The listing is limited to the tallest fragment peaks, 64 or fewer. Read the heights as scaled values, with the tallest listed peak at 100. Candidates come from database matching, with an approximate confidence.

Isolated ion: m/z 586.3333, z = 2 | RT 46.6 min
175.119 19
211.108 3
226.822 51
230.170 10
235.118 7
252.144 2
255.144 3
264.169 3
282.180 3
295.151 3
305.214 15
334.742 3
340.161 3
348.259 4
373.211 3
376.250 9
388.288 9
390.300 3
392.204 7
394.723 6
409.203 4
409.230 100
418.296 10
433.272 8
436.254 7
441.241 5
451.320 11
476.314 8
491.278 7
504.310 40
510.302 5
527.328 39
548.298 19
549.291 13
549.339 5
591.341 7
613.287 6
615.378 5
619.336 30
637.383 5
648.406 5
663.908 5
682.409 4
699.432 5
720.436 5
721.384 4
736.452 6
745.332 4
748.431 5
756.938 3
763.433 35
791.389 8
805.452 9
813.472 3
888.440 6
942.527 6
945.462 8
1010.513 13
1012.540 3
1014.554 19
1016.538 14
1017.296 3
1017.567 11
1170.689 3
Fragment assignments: [(175.119, "y1"), (295.151, "y2-NH3"), (305.214, "whole tag"), (390.300, "a1"), (392.204, "y3-NH3"), (409.230, "y3"), (418.296, "b1"), (549.339, "b2"), (648.406, "b3"), (763.433, "b4")]
First choice: (+304.21)-LMVDPHR [90%]
Modifications: a TMTpro tag on the N-terminus
Elemental formula: C45[13C]7H87N13[15N]2O13S
Mass error: +1.4 ppm
Backbone bonds with an ion: 5 of 6
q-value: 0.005
Protein match: ADP-heptose synthase (rfaE, Q6MPW9)
Organism: Bdellovibrio bacteriovorus
Observed mass: 1170.652 Da
Another precursor seems to contribute: (+304.21)-AGAPFGPGANPM(+15.99)HGR, 3+, precursor 586.30. Ions: b2 433.272, b3 504.310, y5 613.287, b5 748.431, b6 805.452

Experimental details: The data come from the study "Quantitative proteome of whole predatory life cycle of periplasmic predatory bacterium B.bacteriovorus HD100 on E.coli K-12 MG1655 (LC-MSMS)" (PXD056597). The sample originates from Bdellovibrio bacteriovorus HD100. Proteins were cut into peptides with trypsin. MS/MS acquired on Orbitrap Fusion Lumos.